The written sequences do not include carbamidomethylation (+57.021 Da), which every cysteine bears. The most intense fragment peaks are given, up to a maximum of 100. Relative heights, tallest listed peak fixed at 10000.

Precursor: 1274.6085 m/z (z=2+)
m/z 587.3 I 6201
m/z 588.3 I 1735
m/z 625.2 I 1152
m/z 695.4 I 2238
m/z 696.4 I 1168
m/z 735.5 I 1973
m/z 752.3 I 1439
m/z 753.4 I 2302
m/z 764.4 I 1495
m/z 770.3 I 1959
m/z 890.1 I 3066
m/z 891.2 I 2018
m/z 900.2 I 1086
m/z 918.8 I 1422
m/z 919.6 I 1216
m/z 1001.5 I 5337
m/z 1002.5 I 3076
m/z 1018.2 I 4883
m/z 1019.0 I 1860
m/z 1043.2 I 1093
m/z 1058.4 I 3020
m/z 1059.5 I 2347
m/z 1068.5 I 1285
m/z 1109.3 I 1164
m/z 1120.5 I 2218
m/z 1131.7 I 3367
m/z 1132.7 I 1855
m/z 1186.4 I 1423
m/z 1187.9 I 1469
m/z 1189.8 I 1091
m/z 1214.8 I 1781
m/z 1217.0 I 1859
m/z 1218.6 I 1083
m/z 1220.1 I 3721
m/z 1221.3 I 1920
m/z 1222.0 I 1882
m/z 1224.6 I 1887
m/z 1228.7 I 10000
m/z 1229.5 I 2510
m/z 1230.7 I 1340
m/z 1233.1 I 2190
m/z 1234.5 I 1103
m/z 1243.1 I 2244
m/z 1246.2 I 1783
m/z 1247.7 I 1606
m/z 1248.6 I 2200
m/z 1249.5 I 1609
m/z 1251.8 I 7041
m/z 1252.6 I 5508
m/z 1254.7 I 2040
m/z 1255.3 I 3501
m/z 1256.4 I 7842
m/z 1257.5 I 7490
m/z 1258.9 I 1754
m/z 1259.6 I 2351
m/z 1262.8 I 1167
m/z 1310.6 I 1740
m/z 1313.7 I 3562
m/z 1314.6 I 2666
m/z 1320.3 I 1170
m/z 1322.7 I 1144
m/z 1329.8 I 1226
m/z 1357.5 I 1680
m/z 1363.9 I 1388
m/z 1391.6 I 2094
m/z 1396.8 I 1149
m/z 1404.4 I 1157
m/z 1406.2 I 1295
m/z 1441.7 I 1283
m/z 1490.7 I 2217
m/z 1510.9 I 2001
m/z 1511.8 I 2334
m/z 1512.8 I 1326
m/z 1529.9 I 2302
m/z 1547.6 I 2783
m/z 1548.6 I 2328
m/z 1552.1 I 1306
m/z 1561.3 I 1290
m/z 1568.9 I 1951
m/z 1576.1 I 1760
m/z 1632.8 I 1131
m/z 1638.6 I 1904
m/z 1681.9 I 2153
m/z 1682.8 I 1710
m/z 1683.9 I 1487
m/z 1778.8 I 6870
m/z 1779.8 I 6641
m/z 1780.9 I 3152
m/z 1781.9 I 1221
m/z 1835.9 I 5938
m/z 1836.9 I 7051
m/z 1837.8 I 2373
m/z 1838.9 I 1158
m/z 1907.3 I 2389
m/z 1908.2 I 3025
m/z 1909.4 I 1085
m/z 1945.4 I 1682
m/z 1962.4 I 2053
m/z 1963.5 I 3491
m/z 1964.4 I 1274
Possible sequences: {"GNDGAVGAAGPP[+15.9949]GPTGPTGPP[+15.9949]GFP[+15.9949]GAAGAK": "35%", "something unlisted": "65%"}
Measured neutral mass: 2547.202 Da
Fragment ions: 587.3 y(7); 1001.5 y(11); 1058.4 y(12) +G; 1256.4 y(14) +PT; 1313.7 y(15) +G; 1511.8 y(17) +PT; 1568.9 y(18) +G; 1681.9 y(19) +P[+15.9949]; 1778.8 y(20) +P; 890.1 y(20)²⁺; 1835.9 y(21) +G; 1018.2 y(24)²⁺ +GAA; 1131.7 y(27)²⁺ +GAV; 1246.2 y(29)²⁺ +ND; 770.3 b(10); 1490.7 b(18); 1547.6 b(19) +G; 625.2 b(8)-NH3; 752.3 b(10)-H2O; 588.3 y(7) 13C; 1002.5 y(11) 13C; 1059.5 y(12) 13C; 1257.5 y(14) 13C; 1314.6 y(15) 13C; 1512.8 y(17) 13C; 1548.6 b(19) 13C; 1682.8 y(19) 13C; 1779.8 y(20) 13C; 1836.9 y(21) 13C

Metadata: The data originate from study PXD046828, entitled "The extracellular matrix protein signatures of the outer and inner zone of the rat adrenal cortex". The material is from Rattus norvegicus. The sample: strain: Sprague-Dawley; extract: decellularized extracellular matrix; sex: female. Digested with trypsin. Note that the data were acquired on LTQ Orbitrap Velos with CID fragmentation. Fragments were measured at unit resolution, so match them within 0.5 m/z.